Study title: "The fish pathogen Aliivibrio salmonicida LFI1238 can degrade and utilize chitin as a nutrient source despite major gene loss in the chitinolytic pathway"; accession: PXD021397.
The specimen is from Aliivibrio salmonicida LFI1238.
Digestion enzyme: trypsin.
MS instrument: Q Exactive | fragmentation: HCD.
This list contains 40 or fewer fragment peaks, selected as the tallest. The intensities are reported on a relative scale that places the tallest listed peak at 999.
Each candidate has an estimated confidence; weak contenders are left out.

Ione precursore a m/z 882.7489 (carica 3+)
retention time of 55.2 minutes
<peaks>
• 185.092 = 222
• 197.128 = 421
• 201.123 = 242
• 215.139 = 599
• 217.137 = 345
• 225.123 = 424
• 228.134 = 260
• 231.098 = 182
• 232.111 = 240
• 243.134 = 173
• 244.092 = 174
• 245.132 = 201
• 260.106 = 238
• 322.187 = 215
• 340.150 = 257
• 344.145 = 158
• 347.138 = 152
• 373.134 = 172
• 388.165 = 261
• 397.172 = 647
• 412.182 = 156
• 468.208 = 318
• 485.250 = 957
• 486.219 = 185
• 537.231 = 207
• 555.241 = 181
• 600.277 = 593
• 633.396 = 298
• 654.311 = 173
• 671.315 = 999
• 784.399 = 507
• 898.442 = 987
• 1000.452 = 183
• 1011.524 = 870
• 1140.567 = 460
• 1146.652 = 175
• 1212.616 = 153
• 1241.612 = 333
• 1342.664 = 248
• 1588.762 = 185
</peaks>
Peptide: ELDGASVC[Carbamidomethyl]VQSGTTTELNLADYFR
Estimated confidence: almost certain, 99%
Also possible: none in contention
PTMs: carbamidomethylation on C8
Molecular formula: C112H176N30O42S
Share of listed intensity explained: 77%
Cleavages seen: 12 of 23
Protein's organism: Aliivibrio salmonicida
Observed mass: 2645.225 Da
Peak labels:
215.139	a2
225.123	b2-H2O
228.134	internal VQ
231.098	internal TE
232.111	internal VC[Carbamidomethyl]-CO
243.134	b2
244.092	internal DGA
260.106	internal VC[Carbamidomethyl]
322.187	y2
340.150	b3-H2O
347.138	internal SVC[Carbamidomethyl]
388.165	internal C[Carbamidomethyl]VQ
397.172	b4-H2O
468.208	b5-H2O
485.250	y3
486.219	b5
555.241	b6-H2O
600.277	y4
654.311	b7-H2O
671.315	y5
784.399	y6
898.442	y7
1011.524	y8
1140.567	y9
1241.612	y10
1342.664	y11